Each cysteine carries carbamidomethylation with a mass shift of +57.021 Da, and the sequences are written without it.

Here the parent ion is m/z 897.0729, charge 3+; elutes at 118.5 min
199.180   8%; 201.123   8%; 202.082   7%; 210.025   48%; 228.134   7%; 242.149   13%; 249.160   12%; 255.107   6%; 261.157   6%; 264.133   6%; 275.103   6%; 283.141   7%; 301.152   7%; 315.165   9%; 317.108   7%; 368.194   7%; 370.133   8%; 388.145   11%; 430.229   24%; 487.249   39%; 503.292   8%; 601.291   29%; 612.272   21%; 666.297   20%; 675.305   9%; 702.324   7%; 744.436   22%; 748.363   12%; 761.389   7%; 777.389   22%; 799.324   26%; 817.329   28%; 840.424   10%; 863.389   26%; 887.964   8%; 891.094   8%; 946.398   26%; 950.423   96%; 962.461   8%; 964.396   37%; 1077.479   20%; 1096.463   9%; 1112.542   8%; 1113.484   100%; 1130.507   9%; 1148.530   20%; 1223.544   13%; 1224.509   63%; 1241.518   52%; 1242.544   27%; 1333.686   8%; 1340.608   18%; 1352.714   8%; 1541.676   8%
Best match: N(deam)GSGAGGDSIFLANSVQYSDFNGPGEK (prob. 95%)
Modifications: deamidation on N1
Calculated mass: 2688.1940 Da
Error: +1.1 ppm
Explained intensity: 67%
Bond coverage: 14 of 26
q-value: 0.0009
Source protein: Porin D (oprD, P32722)
Species: Pseudomonas aeruginosa
Order not shown by the fragments: N1-G4, G6-I10, N14-S15, V16-Q17, P24-K27
Fragment assignments:
430.229 y4
487.249 y5
601.291 y6
301.152 y6++
748.363 y7
863.389 y8
950.423 y9
1113.484 y10
1340.608 y12
1541.676 y14
317.108 b4
388.145 b5
817.329 b10
964.396 b11
1077.479 b12
1148.530 b13
315.165 y3-H2O
1096.463 y10-NH3
1223.544 y11-H2O
1224.509 y11-NH3
612.272 y11-H2O++
370.133 b5-H2O
799.324 b10-H2O
946.398 b11-H2O
1130.507 b13-H2O
201.123 internal SI
202.082 internal NS
228.134 internal VQ
261.157 internal IF

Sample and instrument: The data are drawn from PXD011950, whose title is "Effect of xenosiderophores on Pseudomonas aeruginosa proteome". Taxonomy: Pseudomonas aeruginosa PAO1. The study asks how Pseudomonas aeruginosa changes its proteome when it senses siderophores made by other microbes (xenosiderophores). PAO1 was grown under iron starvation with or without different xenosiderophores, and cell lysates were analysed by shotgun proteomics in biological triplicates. Sample conditions: strain: PAO1; material: cell lysate; medium: iron-starvation medium. The enzyme used for digestion was trypsin. The measurements were made on Q Exactive.